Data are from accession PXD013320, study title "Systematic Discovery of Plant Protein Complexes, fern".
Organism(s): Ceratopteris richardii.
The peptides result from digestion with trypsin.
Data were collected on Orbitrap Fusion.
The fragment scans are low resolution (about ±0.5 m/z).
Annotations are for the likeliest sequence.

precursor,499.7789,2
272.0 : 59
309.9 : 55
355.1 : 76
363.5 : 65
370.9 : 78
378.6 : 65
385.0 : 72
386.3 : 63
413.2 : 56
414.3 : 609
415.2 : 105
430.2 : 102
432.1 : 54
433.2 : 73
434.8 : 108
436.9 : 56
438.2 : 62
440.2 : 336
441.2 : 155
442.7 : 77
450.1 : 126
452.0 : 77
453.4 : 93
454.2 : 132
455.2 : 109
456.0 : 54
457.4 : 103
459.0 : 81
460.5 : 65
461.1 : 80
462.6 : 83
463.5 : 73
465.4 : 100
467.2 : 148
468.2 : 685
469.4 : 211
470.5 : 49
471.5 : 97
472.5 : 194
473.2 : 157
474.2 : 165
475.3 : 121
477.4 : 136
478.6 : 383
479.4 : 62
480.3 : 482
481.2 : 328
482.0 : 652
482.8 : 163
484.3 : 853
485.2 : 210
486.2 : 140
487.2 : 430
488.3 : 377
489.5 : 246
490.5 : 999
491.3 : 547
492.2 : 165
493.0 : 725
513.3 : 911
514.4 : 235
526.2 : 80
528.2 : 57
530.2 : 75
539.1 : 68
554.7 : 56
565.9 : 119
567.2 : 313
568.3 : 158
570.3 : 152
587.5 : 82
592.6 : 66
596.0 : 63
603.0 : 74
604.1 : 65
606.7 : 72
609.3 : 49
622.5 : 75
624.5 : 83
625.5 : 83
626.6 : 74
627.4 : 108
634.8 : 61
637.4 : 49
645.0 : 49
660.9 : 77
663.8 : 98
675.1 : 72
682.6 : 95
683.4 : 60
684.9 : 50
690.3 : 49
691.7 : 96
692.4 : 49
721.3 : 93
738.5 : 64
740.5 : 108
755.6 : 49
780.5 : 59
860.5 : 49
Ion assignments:
490.5  parent-H2O 2+
513.3  y5
468.2  b4-H2O
414.3  y4
514.4  y5 isotope
469.4  b4-H2O isotope
740.5  y7
415.2  y4 isotope
721.3  b7-H2O
355.1  b3-H2O
Proposed sequence: EENIVPGIK [99%]
Modified residues: none
Molecular formula: C44H75N11O15
Share of listed intensity explained: 24%
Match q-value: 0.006
Taxon: Ceratopteris richardii
Neutral mass: 997.543 Da
Stretches of unproven order: N3-I4, P6-K9